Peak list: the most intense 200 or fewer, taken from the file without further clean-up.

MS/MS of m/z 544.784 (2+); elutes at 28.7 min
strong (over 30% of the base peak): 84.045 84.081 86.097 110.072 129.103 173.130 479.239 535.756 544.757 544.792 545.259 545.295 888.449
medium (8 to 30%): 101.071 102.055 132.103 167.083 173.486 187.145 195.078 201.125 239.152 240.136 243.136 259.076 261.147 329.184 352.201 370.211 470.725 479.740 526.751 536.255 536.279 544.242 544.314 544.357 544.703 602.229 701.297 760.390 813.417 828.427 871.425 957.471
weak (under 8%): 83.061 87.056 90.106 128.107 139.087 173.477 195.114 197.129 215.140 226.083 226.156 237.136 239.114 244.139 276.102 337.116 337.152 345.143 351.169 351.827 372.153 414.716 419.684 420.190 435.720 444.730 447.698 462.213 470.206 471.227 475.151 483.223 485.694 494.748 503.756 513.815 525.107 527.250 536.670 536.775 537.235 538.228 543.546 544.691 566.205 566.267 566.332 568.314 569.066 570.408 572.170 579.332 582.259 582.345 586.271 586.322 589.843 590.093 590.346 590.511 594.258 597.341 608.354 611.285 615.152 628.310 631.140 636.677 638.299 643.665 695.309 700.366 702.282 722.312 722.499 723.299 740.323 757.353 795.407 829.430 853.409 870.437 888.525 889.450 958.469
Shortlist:
* SLQKENQEL - firm
Modifications: none
Chemical formula: C45H77N13O18
Theoretical neutral mass: 1087.5510 Da
Share of listed intensity explained: 38%
Protein match: Nestin (NES, P48681)
Residues: 627-635
Species: Homo sapiens
Peak assignments:
132.103  y1
261.147  y2
760.390  y6
888.449  y7
444.730  y7^2
201.125  b2
329.184  b3
586.322  b5
700.366  b6
828.427  b7
414.716  b7^2
957.471  b8
479.239  b8^2
243.136  y2-H2O
870.437  y7-H2O
871.425  y7-NH3
435.720  y7-H2O^2
568.314  b5-H2O
470.725  b8-NH3^2
173.130  a2
536.279  precursor-NH3^2
372.153  ENQ internal
84.045  imm E-H2O
84.081  imm K-NH3
86.097  imm L/I
87.056  imm N
101.071  imm Q
102.055  imm E
244.139  y2-H2O M+1
471.227  b8-NH3^2 M+1
479.740  b8^2 M+1
536.775  precursor-NH3^2 M+1
829.430  b7 M+1
889.450  y7 M+1
958.469  b8 M+1

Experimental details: The sample originates from Homo sapiens. Experimental condition: run type: fraction series; strain: SK-N-MC expressing HLA-A*02:01; material: cells; health: Ewing sarcoma; treatment: interferon gamma; dose: 100 IU/mL; time: 24 h; extract: HLA class I peptides (bb7.2 immunoprecipitation); fraction: 1. Enzyme field: none; sample not digested. The instrument in this experiment was Orbitrap Fusion; ions were fragmented by HCD.